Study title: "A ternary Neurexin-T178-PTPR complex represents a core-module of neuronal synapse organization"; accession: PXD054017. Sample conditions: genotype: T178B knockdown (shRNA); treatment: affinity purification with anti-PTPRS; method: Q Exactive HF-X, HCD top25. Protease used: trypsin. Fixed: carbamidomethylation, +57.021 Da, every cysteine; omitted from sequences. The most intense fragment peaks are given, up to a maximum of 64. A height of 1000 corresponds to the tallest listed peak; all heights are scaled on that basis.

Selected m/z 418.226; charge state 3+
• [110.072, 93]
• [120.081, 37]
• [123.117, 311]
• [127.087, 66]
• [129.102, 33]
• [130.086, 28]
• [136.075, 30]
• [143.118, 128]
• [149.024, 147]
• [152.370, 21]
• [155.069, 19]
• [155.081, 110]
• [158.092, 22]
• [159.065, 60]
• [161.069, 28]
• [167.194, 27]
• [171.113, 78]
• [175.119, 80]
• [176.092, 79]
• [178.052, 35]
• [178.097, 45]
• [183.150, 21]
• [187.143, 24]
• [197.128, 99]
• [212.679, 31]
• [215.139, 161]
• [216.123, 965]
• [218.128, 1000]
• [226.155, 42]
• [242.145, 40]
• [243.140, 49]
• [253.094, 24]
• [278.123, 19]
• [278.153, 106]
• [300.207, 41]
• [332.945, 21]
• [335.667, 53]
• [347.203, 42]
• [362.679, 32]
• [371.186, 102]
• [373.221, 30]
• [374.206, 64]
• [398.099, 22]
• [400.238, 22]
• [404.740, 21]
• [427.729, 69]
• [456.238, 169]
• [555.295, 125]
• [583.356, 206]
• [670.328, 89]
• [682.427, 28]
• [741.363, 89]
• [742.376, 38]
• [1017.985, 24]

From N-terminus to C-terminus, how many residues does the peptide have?
12 residues in total.

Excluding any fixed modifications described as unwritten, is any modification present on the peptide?
Nope.

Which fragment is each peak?
175.119 = y1 | 347.203 = y3 | 555.295 = y5 | 278.153 = y5²⁺ | 670.328 = y6 | 335.667 = y6²⁺ | 741.363 = y7 | 371.186 = y7²⁺ | 427.729 = y8²⁺ | 456.238 = y9²⁺ | 158.092 = y1-NH3 | 215.139 = a2 | 110.072 = Imm-H

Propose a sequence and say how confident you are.
ELVGLADHAATR (prob. 0.99)

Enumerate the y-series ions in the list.
y1, y3, y5, y6, y7, y8 and y9.

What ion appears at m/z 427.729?
The ion at m/z 427.729 is y8²⁺, corresponding to the last 8 residues (LADHAATR), charge 2+.

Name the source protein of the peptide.
Transmembrane protein 151A (Tmem151a, Q6GQT5, Mus musculus), residues 206 to 217 (shared; other genes: 1).

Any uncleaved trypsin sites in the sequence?
None.